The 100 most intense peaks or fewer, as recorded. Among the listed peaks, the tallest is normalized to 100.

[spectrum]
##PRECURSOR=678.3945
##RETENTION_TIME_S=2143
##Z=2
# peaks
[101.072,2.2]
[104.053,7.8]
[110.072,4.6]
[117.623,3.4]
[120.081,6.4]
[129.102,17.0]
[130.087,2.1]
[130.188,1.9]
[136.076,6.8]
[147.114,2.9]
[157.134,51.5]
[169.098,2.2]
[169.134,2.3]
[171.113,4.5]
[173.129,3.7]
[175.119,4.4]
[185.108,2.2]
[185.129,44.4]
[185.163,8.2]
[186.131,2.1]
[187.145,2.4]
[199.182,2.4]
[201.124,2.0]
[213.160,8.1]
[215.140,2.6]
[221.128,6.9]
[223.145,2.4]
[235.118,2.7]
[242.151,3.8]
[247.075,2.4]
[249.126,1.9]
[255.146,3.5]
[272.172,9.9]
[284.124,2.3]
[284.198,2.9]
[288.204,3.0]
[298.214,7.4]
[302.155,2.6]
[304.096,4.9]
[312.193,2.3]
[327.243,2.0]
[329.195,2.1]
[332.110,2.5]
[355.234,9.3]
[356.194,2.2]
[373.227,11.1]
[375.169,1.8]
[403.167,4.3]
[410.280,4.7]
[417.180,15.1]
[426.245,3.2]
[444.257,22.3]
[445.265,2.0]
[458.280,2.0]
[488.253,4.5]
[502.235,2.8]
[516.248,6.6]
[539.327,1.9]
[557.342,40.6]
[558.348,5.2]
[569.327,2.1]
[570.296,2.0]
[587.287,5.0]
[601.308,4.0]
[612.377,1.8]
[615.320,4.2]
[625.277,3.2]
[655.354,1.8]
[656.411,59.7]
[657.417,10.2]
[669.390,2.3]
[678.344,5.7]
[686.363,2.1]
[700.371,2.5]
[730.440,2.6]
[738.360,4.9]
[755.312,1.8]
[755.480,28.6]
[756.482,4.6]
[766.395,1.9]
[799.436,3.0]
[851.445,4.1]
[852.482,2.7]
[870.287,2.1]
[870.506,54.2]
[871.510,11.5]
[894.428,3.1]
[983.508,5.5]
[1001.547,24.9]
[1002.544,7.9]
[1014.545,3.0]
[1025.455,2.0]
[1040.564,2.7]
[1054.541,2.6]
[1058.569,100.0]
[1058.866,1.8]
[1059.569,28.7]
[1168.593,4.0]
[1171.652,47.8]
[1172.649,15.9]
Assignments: 175.119 (y1 +R); 272.172 (y2 +P); 444.257 (y4 +AT); 557.342 (y5 +I); 656.411 (y6 +V); 755.480 (y7 +V); 870.506 (y8 +D); 1001.547 (y9 +M); 1058.569 (y10 +G); 1171.652 (y11 +L); 185.129 (b2 +AI); 298.214 (b3 +L); 355.234 (b4 +G); 601.308 (b6 +MD); 700.371 (b7 +V); 799.436 (b8 +V); 255.146 (y2-NH3); 356.194 (y3-NH3); 426.245 (y4-H2O); 539.327 (y5-H2O); 1040.564 (y10-H2O); 157.134 (a2); 669.390 (p-H2O++); 171.113 (internal LG); 213.160 (internal VI); 247.075 (internal MD); 284.198 (internal ILG); 302.155 (internal LGM); 304.096 (internal GMD); 403.167 (internal GMDV); 417.180 (internal LGMD); 104.053 (immonium M); 186.131 (b2 iso1); 558.348 (y5 iso1); 657.417 (y6 iso1); 756.482 (y7 iso1); 871.510 (y8 iso1); 1002.544 (y9 iso1); 1059.569 (y10 iso1); 1172.649 (y11 iso1)
Top hit: AILGMDVVIATPR
Probability correct: 99%
Other possibilities: none close
Modifications: none
Chemical formula: C60H106N16O17S
Error: +7.5 ppm
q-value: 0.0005
Species: Methanococcus maripaludis
Order not shown by the fragments: A1-I2, A10-T11

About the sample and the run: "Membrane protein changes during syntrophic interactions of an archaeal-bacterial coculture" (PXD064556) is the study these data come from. The study's record names Nitratidesulfovibrio vulgaris str. Hildenborough and Methanococcus maripaludis S2. Recorded for this sample: treatment: monoculture; material: whole cells; medium: CCMA medium, anaerobic, 37 °C; time: stationary phase. Proteins were subjected to digestion with trypsin. The peptide ions were fragmented by HCD; the mass spectrometer was Orbitrap Exploris 480.